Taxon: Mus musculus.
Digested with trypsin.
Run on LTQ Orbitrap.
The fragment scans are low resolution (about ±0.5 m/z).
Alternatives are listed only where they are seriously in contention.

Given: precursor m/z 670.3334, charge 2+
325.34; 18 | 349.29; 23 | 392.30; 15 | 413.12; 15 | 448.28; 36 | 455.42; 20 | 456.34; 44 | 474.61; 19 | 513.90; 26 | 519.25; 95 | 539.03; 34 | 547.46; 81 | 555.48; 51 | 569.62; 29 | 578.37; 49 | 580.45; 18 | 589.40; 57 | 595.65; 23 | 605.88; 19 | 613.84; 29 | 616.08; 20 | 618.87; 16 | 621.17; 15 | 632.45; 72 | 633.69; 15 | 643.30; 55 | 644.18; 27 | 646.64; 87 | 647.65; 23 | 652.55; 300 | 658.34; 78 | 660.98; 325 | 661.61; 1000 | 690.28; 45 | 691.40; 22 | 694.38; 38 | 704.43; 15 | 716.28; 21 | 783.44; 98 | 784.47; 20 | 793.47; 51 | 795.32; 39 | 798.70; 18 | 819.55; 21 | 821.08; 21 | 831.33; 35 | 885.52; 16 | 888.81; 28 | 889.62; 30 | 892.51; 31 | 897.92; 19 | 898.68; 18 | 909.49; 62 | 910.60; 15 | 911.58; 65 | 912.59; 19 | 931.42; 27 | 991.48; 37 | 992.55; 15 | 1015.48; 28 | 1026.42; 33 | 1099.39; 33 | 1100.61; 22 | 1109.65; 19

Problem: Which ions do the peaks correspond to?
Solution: 519.25 = y5, 632.45 = y6 +L, 795.32 = y7 +Y, 909.49 = y8 +N, 1015.48 = b9, 892.51 = y8-NH3, 690.28 = b6-H2O, 1099.39 = b10-NH3, 661.61 = prec-H2O^2, 691.40 = b6-H2O+i, 910.60 = y8+i

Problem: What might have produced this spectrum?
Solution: ETAENYLGHTAK(+6)
ID confidence: 99%